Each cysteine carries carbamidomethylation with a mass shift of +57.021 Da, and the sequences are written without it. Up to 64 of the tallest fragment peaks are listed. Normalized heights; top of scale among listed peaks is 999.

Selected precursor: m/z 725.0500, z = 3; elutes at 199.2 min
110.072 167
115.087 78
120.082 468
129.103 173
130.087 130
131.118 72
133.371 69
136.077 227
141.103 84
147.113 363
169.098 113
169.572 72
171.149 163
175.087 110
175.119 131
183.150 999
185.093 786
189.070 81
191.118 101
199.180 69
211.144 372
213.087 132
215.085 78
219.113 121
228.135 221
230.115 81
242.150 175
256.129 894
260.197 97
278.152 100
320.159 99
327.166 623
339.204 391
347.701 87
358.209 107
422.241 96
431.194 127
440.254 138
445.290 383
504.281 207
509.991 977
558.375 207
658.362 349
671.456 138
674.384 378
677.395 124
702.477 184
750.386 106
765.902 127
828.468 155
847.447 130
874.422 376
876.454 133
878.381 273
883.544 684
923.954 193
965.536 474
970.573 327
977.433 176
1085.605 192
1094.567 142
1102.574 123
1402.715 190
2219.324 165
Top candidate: PLQTFAIGMEDSPDLLAARK, 0.99
Formula: C96H157N25O30S
Theoretical neutral mass: 2172.1249 Da
Error: +1.5 ppm
Matched intensity: 39%
Bond coverage: 13 of 19
Residues the ladder does not order: P1-L2, F5-A6, M9-E10, P13-D14, A17-R19
Peak annotations:
110.072 167 ?
115.087 78 ?
120.082 468 imm(F)
129.103 173 y1-18
130.087 130 y1-17
131.118 72 ?
133.371 69 ?
136.077 227 ?
141.103 84 ?
147.113 363 y1
169.098 113 ?
169.572 72 ?
171.149 163 ?
175.087 110 ?
175.119 131 ?
183.150 999 a2
185.093 786 ?
189.070 81 ?
191.118 101 ?
199.180 69 ?
211.144 372 b2
213.087 132 ?
215.085 78 ?
219.113 121 ?
228.135 221 ?
230.115 81 ?
242.150 175 AIG internal
256.129 894 ?
260.197 97 ?
278.152 100 ?
320.159 99 ?
327.166 623 ?
339.204 391 b3
347.701 87 ?
358.209 107 ?
422.241 96 b4-18
431.194 127 ?
440.254 138 b4
445.290 383 y4
504.281 207 ?
509.991 977 ?
558.375 207 y5
658.362 349 b6
671.456 138 y6
674.384 378 ?
677.395 124 ?
702.477 184 ?
750.386 106 ?
765.902 127 ?
828.468 155 b8
847.447 130 ?
874.422 376 ?
876.454 133 ?
878.381 273 ?
883.544 684 y8
923.954 193 ?
965.536 474 ?
970.573 327 y9
977.433 176 ?
1085.605 192 y10
1094.567 142 ?
1102.574 123 ?
1402.715 190 y13
2219.324 165 ?

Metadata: The material is from Homo sapiens. Tandem mass spectra were obtained by HCD.